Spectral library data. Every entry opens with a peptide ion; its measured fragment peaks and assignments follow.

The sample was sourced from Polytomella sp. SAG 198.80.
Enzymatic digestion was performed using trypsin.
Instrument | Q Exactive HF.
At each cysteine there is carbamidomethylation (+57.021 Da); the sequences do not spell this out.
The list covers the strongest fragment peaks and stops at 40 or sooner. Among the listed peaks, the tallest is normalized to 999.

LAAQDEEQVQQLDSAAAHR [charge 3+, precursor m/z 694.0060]
(157.1337 49) [a2]
(185.1286 89) [b2]
(312.1795 64) [y2]
(383.2149 73) [y3]
(454.2521 135) [y4]
(467.2228 44)
(484.1642 49)
(502.1784 109) [internal-QDEE]
(522.3211 59)
(525.2910 114) [y5]
(539.7711 123) [y10-H2O^2]
(601.2401 53)
(612.3214 600) [y6]
(701.2781 54)
(710.3242 90) [y7-NH3]
(727.3474 995) [y7]
(757.3327 109) [b7]
(763.2952 67)
(774.3599 52)
(800.3431 57)
(802.3886 46)
(840.4329 848) [y8]
(848.8923 45) [y15^2]
(854.4180 43)
(867.3819 69) [b8-H2O]
(871.3766 60)
(885.3922 229) [b8]
(904.4197 77) [y16-NH3^2]
(925.4589 48)
(950.4699 272) [y9-H2O]
(968.4910 966) [y9]
(984.4656 95) [b9]
(1061.5063 146)
(1079.5236 419) [y10-NH3]
(1096.5471 999) [y10]
(1160.5767 118)
(1195.6151 465) [y11]
(1237.4875 166)
(1306.6362 101) [y12-NH3]
(1323.6675 171) [y12]
Confidence in the match: 0.99

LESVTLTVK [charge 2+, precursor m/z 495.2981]
(110.0716 64)
(120.0811 86)
(129.1025 99) [y1-H2O]
(136.0758 112)
(147.1129 93) [y1]
(158.0923 86)
(173.1285 48)
(175.1190 282)
(183.1131 53)
(200.1394 70)
(215.1284 678)
(228.1344 126)
(232.1405 95)
(235.1441 363)
(243.1339 131) [b2]
(244.1658 55)
(263.1391 179)
(270.1454 47) [internal-SVT-H2O]
(288.1566 59) [internal-SVT]
(296.1979 64)
(298.1768 60)
(320.1591 93)
(347.2289 178) [y3]
(378.1772 568)
(381.1754 47)
(383.2308 84)
(395.2002 109)
(452.2480 66)
(459.2336 361)
(466.2659 144)
(477.2454 436)
(484.2772 143)
(491.4021 70)
(497.1673 67)
(515.2505 197)
(533.2553 174)
(561.3603 372) [y5]
(747.4637 999) [y7]
(858.4778 277)
(876.5085 320) [y8]
Confidence in the match: 0.99

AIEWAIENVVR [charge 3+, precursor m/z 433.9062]
(120.0806 68)
(129.1020 37)
(136.0751 40)
(157.1334 118) [a2]
(159.0916 47) [imm(W)]
(175.1187 198) [y1]
(185.1273 80) [b2]
(208.9520 66)
(210.9493 93)
(214.1172 41) [internal-NV]
(246.1555 44)
(257.1613 50) [y2-NH3]
(274.1863 158) [y2]
(288.1343 38) [internal-EW-CO]
(289.1740 62)
(297.1551 38)
(298.1180 84) [internal-EW-H2O]
(314.1701 92) [b3]
(316.1277 58) [internal-EW]
(343.1595 56) [internal-ENV]
(344.6958 52)
(369.1544 115) [internal-EWA-H2O]
(373.2534 116) [y3]
(379.1936 51)
(387.1633 131) [internal-EWA]
(401.2895 74)
(430.1510 61)
(472.3236 302)
(487.2978 704) [y4]
(519.7606 86)
(571.2870 208) [b5]
(586.4062 120)
(598.3217 379) [y5-H2O]
(599.3093 171) [y5-NH3]
(605.3339 137)
(607.8958 101)
(609.2220 120)
(616.3408 999) [y5]
(800.4533 232) [y7]
(1326.5812 364)
Confidence in the match: 0.99